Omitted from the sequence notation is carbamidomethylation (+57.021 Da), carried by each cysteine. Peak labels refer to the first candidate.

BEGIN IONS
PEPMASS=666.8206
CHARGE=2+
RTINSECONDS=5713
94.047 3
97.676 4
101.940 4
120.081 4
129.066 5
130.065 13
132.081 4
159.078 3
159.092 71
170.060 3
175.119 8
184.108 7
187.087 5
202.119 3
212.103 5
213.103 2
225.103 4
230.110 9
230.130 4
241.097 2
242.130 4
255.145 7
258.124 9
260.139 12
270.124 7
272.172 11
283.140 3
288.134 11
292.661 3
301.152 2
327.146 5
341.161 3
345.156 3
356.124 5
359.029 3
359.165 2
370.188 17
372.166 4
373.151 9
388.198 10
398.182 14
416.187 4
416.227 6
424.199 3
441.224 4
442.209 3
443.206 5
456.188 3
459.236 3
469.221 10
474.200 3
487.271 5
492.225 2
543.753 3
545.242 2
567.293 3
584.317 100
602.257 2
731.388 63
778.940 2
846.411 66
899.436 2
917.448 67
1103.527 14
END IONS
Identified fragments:
175.119 y1
272.172 y2
416.227 y4
584.317 y6
292.661 y6²⁺
731.388 y7
846.411 y8
917.448 y9
1103.527 y10
129.066 b2
230.110 b3
602.257 b6
255.145 y2-NH3
567.293 y6-NH3
899.436 y9-H2O
543.753 y10-NH3²⁺
212.103 b3-H2O
398.182 b4-H2O
469.221 b5-H2O
202.119 a3
159.078 int(GT)
230.130 int(WA-CO)
258.124 int(WA)
260.139 int(TW-CO)
270.124 int(TW-H2O)
288.134 int(TW)
327.146 int(GTW-H2O)
345.156 int(GTW)
373.151 int(WAD)
474.200 int(TWAD)
120.081 imm(F)
159.092 imm(W)
Putative IDs:
1) AGTWADFPAGSPR 0.99
Modified residues: none | Chemical formula: C60H85N17O18 | Theoretical neutral mass: 1331.6258 Da | Share of listed intensity explained: 79% | Cleavages seen: 9 of 12 | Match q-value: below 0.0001 | From protein: Dnaj-like protein (LtaPh_3011400, A0A640KMY6) | Taxon: Leishmania tarentolae | Neutral mass: 1331.627 Da | Residues whose order the peaks leave open: A1-G2, P8-A9, G10-S11

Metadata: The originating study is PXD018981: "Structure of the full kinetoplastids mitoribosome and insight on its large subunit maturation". The study covers Leishmania tarentolae and Trypanosoma cruzi cruzi. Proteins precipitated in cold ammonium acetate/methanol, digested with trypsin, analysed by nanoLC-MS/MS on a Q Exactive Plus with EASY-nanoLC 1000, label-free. The enzyme used for digestion was trypsin. For these spectra the fragmentation method was HCD.